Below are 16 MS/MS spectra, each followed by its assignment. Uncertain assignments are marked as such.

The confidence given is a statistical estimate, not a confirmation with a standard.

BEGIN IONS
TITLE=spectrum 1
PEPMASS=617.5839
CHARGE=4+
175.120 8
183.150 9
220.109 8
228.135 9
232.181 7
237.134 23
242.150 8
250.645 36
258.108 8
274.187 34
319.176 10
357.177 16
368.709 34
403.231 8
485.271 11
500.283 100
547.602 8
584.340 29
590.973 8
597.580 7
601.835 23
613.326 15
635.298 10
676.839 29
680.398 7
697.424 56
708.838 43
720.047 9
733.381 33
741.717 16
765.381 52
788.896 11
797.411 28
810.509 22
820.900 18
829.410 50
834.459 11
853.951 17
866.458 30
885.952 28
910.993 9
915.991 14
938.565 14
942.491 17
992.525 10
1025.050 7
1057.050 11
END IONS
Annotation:
m/z 175.120: y1
m/z 274.187: y2
m/z 403.231: y3
m/z 500.283: y4
m/z 250.645: y4²⁺
m/z 319.176: y5²⁺
m/z 368.709: y6²⁺
m/z 635.298: y10²⁺
m/z 708.838: y11²⁺
m/z 765.381: y12²⁺
m/z 829.410: y13²⁺
m/z 885.952: y14²⁺
m/z 590.973: y14³⁺
m/z 942.491: y15²⁺
m/z 485.271: b4
m/z 584.340: b5
m/z 697.424: b6
m/z 810.509: b7
m/z 938.565: b8
m/z 866.458: b14²⁺
m/z 915.991: b15²⁺
m/z 676.839: y11-CH4SO²⁺
m/z 733.381: y12-CH4SO²⁺
m/z 797.411: y13-CH4SO²⁺
m/z 820.900: y13-NH3²⁺
m/z 853.951: y14-CH4SO²⁺
m/z 680.398: b6-NH3
m/z 613.326: p-NH3⁴⁺
m/z 228.135: internal VQ
m/z 237.134: internal VH
m/z 242.150: internal LQ
m/z 258.108: internal QE
m/z 357.177: internal VQE
Leading candidate: KVQEVLLQLFM[+15.9949]DRDVHPEVR
Est. probability: 99%
PTMs: oxidation on M11; Precursor mass error: +0.5 ppm; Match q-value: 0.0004; Order taken from the database: K1-E4, M11-D14

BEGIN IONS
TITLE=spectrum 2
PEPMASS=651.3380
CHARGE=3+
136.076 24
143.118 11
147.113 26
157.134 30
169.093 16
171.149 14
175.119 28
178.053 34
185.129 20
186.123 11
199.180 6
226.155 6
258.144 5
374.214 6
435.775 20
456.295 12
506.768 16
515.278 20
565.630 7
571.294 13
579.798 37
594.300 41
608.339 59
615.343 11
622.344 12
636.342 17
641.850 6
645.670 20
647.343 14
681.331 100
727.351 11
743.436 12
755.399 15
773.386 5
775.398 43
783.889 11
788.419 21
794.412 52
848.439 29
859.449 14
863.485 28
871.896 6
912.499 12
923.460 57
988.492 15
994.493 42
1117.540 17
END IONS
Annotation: no assignments
Leading candidate: no confident match

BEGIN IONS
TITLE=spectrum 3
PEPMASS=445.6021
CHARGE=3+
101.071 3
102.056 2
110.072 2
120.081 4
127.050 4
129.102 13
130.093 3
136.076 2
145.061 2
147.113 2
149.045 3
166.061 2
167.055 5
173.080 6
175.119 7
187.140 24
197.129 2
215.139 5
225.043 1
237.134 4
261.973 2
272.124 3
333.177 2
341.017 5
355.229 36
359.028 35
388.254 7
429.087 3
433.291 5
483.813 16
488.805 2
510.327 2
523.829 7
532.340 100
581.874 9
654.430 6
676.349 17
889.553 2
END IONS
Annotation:
m/z 175.119: y1
m/z 433.291: y7²⁺
m/z 483.813: y8²⁺
m/z 532.340: y9²⁺
m/z 355.229: y9³⁺
m/z 581.874: y10²⁺
m/z 388.254: y10³⁺
m/z 272.124: b3
m/z 523.829: y9-NH3²⁺
m/z 145.061: a2
m/z 197.129: internal VP
Leading candidate: GDVPTKRPPVLR
Est. probability: 90%
PTMs: none; Precursor mass error: +1.1 ppm; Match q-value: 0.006; Order taken from the database: G1-D2, K6-L11

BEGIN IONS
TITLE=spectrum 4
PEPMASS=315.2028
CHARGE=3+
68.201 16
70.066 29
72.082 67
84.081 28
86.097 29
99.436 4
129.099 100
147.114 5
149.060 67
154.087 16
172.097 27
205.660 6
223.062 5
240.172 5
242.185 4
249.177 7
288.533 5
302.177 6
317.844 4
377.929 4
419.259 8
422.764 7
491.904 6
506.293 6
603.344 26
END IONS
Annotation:
m/z 147.114: y1
m/z 419.259: y4
m/z 506.293: y5
m/z 603.344: y6
m/z 302.177: y6²⁺
m/z 422.764: y8²⁺
m/z 70.066: P immonium
m/z 72.082: V immonium
m/z 84.081: K-NH3 immonium
m/z 86.097: L/I immonium
Leading candidate: VKLPSGSKK
Est. probability: 90%
PTMs: none; Precursor mass error: +0.4 ppm; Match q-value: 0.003; Order taken from the database: K2-L3, G6-K8

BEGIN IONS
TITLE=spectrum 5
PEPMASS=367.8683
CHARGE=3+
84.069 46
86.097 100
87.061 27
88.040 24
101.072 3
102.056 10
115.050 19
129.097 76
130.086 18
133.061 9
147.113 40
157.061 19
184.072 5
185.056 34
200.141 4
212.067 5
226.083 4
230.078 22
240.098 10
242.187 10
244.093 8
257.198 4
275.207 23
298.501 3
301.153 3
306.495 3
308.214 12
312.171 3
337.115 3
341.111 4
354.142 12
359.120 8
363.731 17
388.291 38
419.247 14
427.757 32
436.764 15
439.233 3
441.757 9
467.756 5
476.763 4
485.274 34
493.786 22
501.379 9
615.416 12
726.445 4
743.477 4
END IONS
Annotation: no assignments
Leading candidate: unassigned

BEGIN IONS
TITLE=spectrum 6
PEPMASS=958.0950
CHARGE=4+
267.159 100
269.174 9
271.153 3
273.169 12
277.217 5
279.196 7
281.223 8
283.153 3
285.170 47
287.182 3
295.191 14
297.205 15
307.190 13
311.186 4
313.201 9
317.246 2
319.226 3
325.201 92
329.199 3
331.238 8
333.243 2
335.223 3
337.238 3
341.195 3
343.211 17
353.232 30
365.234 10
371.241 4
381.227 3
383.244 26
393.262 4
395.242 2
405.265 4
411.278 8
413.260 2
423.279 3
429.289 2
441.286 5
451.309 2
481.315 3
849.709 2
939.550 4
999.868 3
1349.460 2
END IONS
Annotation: no assignments
Leading candidate: none found

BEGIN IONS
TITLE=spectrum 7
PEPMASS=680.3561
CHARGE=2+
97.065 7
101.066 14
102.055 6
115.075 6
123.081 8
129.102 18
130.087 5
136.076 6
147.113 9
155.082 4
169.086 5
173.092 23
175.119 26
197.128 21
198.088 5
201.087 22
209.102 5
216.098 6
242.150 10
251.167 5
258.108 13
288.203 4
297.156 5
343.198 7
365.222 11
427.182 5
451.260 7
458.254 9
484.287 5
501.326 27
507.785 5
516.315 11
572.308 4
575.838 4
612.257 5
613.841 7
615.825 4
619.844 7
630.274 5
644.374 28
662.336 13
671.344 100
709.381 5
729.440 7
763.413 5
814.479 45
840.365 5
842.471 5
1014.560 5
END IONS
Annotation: no assignments
Leading candidate: unknown

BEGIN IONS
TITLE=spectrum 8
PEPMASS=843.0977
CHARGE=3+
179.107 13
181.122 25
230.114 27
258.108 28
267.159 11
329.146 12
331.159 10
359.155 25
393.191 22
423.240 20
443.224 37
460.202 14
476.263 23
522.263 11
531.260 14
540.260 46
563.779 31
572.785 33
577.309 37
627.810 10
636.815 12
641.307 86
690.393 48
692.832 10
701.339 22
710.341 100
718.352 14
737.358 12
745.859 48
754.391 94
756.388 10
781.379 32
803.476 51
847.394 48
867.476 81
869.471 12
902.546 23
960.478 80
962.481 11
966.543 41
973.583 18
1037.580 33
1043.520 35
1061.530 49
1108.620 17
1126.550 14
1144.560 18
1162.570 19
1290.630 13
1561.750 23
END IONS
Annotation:
m/z 393.191: y3
m/z 540.260: y4
m/z 641.307: y5
m/z 754.391: y6
m/z 867.476: y7
m/z 966.543: y8
m/z 1037.580: y9
m/z 1108.620: y10
m/z 718.352: b6
m/z 847.394: b7
m/z 960.478: b8
m/z 1061.530: b9
m/z 1162.570: b10
m/z 1290.630: b11
m/z 710.341: b12²⁺
m/z 745.859: b13²⁺
m/z 1561.750: b14
m/z 781.379: b14²⁺
m/z 476.263: y4-CH4SO
m/z 577.309: y5-CH4SO
m/z 690.393: y6-CH4SO
m/z 737.358: y6-NH3
m/z 803.476: y7-CH4SO
m/z 902.546: y8-CH4SO
m/z 973.583: y9-CH4SO
m/z 1043.520: b9-H2O
m/z 522.263: b9-H2O²⁺
m/z 1144.560: b10-H2O
m/z 572.785: b10-H2O²⁺
m/z 636.815: b11-H2O²⁺
m/z 230.114: internal TQ
m/z 258.108: internal QE
m/z 329.146: internal QEA
m/z 331.159: internal TTQ
m/z 359.155: internal TQE
m/z 460.202: internal TTQE
Leading candidate: [-17.0265]-QLIHNEELTTQEAAVLITFAM[+15.9949]R
Est. probability: 99%
PTMs: cyclisation to pyroglutamate on the N-terminus and oxidation on M21; Precursor mass error: -3.0 ppm; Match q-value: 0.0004; Order taken from the database: Q1-E6, A20-R22

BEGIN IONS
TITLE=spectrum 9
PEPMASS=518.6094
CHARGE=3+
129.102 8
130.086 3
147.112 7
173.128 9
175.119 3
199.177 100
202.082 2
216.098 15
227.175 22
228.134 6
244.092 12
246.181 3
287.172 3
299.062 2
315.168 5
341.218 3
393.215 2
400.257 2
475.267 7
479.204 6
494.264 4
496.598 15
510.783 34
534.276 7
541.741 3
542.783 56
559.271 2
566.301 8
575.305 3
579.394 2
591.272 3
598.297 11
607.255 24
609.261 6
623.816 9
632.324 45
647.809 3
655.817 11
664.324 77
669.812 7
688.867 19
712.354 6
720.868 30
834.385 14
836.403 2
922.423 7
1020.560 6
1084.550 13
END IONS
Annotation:
m/z 147.112: y1
m/z 246.181: y2
m/z 393.215: y3
m/z 494.264: y4
m/z 1084.550: y9
m/z 542.783: y9²⁺
m/z 664.324: y11²⁺
m/z 720.868: y12²⁺
m/z 227.175: b2
m/z 341.218: b3
m/z 129.102: y1-H2O
m/z 130.086: y1-NH3
m/z 1020.560: y9-CH4SO
m/z 510.783: y9-CH4SO²⁺
m/z 598.297: y10-H2O²⁺
m/z 632.324: y11-CH4SO²⁺
m/z 655.817: y11-NH3²⁺
m/z 688.867: y12-CH4SO²⁺
m/z 712.354: y12-NH3²⁺
m/z 199.177: a2
m/z 216.098: internal NE-CO
m/z 228.134: internal LN
m/z 244.092: internal NE
Leading candidate: LLNEPAERHTM[+15.9949]VK
Est. probability: 99%
PTMs: oxidation on M11; Precursor mass error: +2.1 ppm; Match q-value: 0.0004; Order taken from the database: P5-H9

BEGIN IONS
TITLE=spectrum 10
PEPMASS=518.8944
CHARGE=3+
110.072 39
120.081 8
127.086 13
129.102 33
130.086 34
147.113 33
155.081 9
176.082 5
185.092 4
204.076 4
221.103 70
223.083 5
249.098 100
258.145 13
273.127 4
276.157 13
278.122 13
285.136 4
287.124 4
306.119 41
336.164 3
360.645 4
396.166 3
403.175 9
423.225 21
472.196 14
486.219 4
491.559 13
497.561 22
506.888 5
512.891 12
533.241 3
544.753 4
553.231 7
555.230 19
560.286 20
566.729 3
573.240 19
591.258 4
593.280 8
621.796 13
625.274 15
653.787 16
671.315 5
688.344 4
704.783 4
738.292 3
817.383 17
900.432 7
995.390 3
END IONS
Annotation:
m/z 147.113: y1
m/z 276.157: y2
m/z 423.225: y3
m/z 560.286: y4
m/z 688.344: y5
m/z 817.383: y6
m/z 533.241: y8²⁺
m/z 625.274: y10²⁺
m/z 653.787: y11²⁺
m/z 249.098: b2
m/z 306.119: b3
m/z 403.175: b4
m/z 591.258: b6
m/z 738.292: b7
m/z 995.390: b9
m/z 566.729: b10²⁺
m/z 704.783: b12²⁺
m/z 129.102: y1-H2O
m/z 130.086: y1-NH3
m/z 258.145: y2-H2O
m/z 671.315: y5-NH3
m/z 336.164: y5-NH3²⁺
m/z 593.280: y10-CH4SO²⁺
m/z 621.796: y11-CH4SO²⁺
m/z 472.196: b5-H2O
m/z 573.240: b6-H2O
m/z 287.124: b6-H2O²⁺
m/z 360.645: b7-H2O²⁺
m/z 221.103: a2
m/z 278.122: a3
m/z 497.561: p-CH4SO³⁺
m/z 512.891: p-H2O³⁺
m/z 127.086: internal GP-CO
m/z 155.081: internal GP
m/z 185.092: internal PS
m/z 285.136: internal HF
m/z 110.072: H immonium
m/z 120.081: F immonium
Leading candidate: [-17.0265]-QHGPSTM[+15.9949]EQHFEK
Est. probability: 99%
PTMs: cyclisation to pyroglutamate on the N-terminus and oxidation on M7; Precursor mass error: +2.9 ppm; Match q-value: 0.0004; Order taken from the database: Q1-H2

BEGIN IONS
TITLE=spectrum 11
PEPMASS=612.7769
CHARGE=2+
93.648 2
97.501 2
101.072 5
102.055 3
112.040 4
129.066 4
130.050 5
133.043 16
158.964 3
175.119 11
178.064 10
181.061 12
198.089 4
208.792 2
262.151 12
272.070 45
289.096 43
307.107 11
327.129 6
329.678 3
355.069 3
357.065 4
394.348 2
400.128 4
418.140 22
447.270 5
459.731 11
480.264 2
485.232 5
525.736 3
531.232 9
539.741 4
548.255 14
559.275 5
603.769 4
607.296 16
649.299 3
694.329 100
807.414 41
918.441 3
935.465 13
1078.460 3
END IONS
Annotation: no assignments
Leading candidate: no reliable match

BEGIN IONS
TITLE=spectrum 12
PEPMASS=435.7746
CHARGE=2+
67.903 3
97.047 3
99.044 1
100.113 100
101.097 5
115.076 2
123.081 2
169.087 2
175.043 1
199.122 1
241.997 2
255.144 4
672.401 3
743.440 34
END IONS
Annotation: no assignments
Leading candidate: no peptide assigned

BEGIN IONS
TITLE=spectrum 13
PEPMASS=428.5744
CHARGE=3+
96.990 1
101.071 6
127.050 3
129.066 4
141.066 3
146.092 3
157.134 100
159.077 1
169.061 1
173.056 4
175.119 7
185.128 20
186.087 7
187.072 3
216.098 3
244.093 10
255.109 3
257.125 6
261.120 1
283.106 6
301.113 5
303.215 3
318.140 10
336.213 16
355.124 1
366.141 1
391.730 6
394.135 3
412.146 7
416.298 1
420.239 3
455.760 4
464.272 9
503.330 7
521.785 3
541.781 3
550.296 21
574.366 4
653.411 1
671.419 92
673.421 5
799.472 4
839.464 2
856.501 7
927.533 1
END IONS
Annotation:
m/z 175.119: y1
m/z 303.215: y2
m/z 416.298: y3
m/z 521.785: y8²⁺
m/z 101.071: a1
Leading candidate: QLPERDEIKR
Est. probability: 50%

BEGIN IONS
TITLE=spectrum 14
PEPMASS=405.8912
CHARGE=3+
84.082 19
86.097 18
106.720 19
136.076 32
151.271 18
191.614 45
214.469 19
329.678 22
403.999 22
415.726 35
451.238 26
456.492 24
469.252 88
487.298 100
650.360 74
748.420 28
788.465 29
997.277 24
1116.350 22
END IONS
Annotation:
m/z 487.298: y4
m/z 650.360: y5
m/z 469.252: b4
m/z 415.726: y7-H2O²⁺
m/z 451.238: b4-H2O
m/z 84.082: K-NH3 immonium
m/z 136.076: Y immonium
Leading candidate: NRPTPYSRPK
Est. probability: 70%

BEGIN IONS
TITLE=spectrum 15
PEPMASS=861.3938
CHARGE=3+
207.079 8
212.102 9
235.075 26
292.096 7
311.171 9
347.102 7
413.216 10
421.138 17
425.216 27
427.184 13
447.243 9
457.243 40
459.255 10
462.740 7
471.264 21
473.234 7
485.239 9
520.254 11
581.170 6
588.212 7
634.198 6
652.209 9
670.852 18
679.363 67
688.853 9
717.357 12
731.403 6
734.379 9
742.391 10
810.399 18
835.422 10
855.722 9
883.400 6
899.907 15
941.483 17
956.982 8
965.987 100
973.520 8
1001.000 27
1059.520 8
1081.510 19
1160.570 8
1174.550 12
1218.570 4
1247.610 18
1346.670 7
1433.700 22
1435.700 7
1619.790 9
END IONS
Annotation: no assignments
Leading candidate: no peptide assigned

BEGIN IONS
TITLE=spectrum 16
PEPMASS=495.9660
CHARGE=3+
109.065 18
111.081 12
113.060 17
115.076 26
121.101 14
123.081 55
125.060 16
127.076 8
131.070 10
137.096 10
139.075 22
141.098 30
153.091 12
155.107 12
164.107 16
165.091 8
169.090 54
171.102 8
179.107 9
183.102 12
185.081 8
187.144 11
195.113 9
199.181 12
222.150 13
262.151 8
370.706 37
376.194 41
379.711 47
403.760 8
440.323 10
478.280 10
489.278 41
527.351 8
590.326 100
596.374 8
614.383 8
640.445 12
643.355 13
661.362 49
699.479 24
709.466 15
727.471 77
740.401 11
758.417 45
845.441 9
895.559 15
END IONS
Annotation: no assignments
Leading candidate: no peptide assigned

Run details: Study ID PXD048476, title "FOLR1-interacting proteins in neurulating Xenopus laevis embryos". The sample was taken from Xenopus laevis. The study asks how folate receptor 1 (FOLR1) acts during neural tube formation beyond its role in folate transport. FOLR1 was immunoprecipitated from lysates of neurulating Xenopus laevis embryos, and the co-precipitated proteins were identified by LC-MS/MS. Control immunoprecipitations used anti-GFP antibody or normal rabbit IgG. Enzymatic digestion was performed using trypsin. Spectrometer: Q Exactive.